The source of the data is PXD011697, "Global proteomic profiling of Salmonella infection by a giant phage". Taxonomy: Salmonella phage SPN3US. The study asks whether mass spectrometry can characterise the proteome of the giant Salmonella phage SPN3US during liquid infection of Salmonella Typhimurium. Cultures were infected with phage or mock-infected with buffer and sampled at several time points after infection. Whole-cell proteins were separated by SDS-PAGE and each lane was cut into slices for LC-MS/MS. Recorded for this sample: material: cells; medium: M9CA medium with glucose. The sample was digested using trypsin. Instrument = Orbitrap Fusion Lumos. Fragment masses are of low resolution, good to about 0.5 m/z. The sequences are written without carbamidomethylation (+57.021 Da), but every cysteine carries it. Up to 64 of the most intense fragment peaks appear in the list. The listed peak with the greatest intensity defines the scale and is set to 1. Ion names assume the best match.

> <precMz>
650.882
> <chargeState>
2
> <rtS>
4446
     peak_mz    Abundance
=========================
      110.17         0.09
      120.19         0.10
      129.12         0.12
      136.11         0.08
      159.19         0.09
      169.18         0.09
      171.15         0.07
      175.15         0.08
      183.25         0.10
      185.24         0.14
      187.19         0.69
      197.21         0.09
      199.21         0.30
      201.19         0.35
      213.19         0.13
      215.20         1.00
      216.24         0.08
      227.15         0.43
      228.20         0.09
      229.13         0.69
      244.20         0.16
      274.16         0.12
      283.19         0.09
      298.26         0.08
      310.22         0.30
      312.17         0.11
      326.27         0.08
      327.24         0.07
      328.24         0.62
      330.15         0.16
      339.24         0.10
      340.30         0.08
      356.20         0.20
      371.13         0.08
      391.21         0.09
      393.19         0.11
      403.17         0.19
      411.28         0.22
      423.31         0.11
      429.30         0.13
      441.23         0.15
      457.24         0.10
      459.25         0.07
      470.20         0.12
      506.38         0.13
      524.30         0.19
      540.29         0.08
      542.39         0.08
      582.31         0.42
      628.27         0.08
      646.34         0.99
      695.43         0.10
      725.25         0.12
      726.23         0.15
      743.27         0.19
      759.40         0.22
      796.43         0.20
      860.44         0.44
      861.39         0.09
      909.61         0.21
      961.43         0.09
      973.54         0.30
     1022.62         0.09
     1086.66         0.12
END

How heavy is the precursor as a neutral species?
It is 1299.749 Da, since (m/z − 1.00728) × 2 gives that value.

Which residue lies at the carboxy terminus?
K = lysine.

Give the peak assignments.
215.20 [b2] | 646.34 [y6] | 187.19 [a2] | 328.24 [b3] | 860.44 [y8] | 227.15 [y2-NH3] | 973.54 [y9] | 310.22 [b3-H2O] | 759.40 [y7] | 524.30 [b5-H2O] | 244.20 [y2] | 441.23 [b4] | 1086.66 [y10] | 129.12 [y1-H2O] | 423.31 [b4-H2O] | 391.21 [y3] | 197.21 [b2-H2O] | 861.39 [y8 isotope] | 542.39 [b5] | 628.27 [y6-H2O]

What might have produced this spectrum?
1. TLILTLPSAM[Oxidation]PK: near certain, 99%

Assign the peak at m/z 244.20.
The signal at m/z 244.20 corresponds to y2, namely the last 2 residues (PK), charge 1+.